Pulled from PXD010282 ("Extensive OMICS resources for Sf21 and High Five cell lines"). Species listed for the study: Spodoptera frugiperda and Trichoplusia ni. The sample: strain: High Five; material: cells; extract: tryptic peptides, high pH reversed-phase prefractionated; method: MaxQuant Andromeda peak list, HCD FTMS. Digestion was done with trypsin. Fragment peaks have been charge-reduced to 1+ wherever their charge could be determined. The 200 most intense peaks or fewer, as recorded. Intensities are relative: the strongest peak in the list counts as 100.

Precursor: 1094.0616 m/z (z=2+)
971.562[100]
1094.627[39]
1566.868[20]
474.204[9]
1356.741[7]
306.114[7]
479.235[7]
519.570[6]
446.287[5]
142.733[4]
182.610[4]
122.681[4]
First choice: SAM[Oxidation]SVEPIWAQPPEQFLLK
Estimated probability: 60%
Alternatives: another sequence or form [40%]
Neutral mass: 2186.109 Da
Annotated peaks:
* 971.562 = y8+
* 1356.741 = y11+
* 1566.868 = y13+
* 306.114 = b3+
* 474.204 = b5-H2O+